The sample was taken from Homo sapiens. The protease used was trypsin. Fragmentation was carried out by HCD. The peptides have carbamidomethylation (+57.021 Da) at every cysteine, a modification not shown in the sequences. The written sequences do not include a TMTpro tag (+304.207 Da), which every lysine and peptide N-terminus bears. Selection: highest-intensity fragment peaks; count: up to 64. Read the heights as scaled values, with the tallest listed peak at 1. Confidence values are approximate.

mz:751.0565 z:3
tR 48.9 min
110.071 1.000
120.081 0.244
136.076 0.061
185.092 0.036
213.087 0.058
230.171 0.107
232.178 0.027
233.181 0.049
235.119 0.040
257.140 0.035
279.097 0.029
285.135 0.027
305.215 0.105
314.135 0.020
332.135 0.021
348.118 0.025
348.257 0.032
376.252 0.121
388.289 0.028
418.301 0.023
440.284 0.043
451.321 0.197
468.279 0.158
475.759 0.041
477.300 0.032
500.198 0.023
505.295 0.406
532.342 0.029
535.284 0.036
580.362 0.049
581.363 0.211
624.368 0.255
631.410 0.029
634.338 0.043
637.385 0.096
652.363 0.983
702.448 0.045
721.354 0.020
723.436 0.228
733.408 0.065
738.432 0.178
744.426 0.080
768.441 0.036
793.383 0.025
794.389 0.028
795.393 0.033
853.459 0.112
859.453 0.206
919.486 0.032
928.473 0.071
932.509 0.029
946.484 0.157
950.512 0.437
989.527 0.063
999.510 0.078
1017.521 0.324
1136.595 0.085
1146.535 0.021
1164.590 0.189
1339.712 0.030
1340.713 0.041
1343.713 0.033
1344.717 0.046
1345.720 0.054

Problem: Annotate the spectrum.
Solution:
- y1, 451.321
- y2, 580.362
- y3, 637.385
- y4, 738.432
- y5, 853.459
- y6, 950.512
- y6 2+, 475.759
- b1, 468.279
- b2, 581.363
- b3, 744.426
- b4, 859.453
- b5, 946.484
- b6, 1017.521
- b7, 1164.590
- y6-H2O, 932.509
- y7-H2O 2+, 535.284
- b5-H2O, 928.473
- b6-H2O, 999.510
- a1, 440.284
- a6, 989.527
- a7, 1136.595
- PD-CO internal, 185.092
- PD internal, 213.087
- HP internal, 235.119
- FH-CO internal, 257.140
- YD internal, 279.097
- FH internal, 285.135
- PDT internal, 314.135
- PDTGE internal, 500.198
- imm(H), 110.071
- imm(F), 120.081
- imm(Y), 136.076
- whole tag, 305.215

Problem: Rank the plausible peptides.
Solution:
- YIYDSAFHPDTGEK, 99%

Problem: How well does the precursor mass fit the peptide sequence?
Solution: The calculated m/z comes out at 751.0557, for an error of +1.0 ppm.